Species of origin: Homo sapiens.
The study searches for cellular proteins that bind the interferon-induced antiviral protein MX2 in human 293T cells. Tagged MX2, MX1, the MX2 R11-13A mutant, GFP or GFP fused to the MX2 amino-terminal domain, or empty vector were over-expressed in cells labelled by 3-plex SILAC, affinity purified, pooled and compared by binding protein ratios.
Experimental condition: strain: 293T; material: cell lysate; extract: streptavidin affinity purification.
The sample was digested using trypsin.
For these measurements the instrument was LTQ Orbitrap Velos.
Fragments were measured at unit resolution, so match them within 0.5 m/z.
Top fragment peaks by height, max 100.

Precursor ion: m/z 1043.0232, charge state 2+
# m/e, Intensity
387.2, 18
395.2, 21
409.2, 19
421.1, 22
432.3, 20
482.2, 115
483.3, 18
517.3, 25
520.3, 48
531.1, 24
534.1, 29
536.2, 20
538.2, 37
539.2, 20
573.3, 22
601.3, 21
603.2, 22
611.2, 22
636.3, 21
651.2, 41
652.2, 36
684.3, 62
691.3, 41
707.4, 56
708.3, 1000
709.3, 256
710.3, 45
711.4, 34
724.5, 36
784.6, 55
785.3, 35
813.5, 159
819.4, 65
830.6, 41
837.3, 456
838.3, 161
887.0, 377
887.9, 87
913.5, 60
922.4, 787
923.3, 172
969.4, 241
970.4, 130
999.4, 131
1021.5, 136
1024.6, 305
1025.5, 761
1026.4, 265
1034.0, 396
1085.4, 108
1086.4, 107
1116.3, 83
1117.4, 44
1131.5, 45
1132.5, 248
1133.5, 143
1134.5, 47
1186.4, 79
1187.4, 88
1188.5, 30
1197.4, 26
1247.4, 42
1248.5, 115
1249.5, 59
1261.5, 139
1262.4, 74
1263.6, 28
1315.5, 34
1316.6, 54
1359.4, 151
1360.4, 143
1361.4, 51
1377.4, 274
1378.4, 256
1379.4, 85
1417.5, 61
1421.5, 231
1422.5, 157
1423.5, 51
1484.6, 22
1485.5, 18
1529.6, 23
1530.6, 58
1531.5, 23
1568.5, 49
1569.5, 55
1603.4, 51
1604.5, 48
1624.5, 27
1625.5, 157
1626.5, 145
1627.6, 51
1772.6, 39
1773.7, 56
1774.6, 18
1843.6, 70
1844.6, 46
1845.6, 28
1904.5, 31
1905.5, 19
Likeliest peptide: LQAFGFC[Carbamidomethyl]EYK[Label:2H(4)]EPESTLR[Label:13C(6)] (0.99)
Modifications: carbamidomethylation on C7, a SILAC label on K10 and a heavy SILAC label on R17
Formula: C87[13C]6H135[2H]4N23O29S
Mass error: +1.7 ppm
Cleavages seen: 13 of 16
Protein: RNA-binding protein 25 (RBM25, P49756)
Protein positions: 126-142
Organism: Homo sapiens
Ions assigned: 395.2 (y3), 482.2 (y4), 483.3 (y4 isotope), 517.3 (b5), 611.2 (y5), 636.3 (a6), 691.3 (y6-NH3), 708.3 (y6), 709.3 (y6 isotope), 813.5 (y13++), 837.3 (y7), 838.3 (y7 isotope), 887.0 (y14++), 922.4 (y15++), 969.4 (y8), 970.4 (y8 isotope), 1034.0 (prec-H2O++), 1116.3 (b9), 1117.4 (b9 isotope), 1132.5 (y9), 1133.5 (y9 isotope), 1248.5 (b10), 1249.5 (b10 isotope), 1261.5 (y10), 1262.4 (y10 isotope), 1359.4 (b11-H2O), 1377.4 (b11), 1378.4 (b11 isotope), 1421.5 (y11), 1422.5 (y11 isotope), 1568.5 (y12), 1569.5 (y12 isotope), 1625.5 (y13), 1626.5 (y13 isotope), 1773.7 (b15-H2O)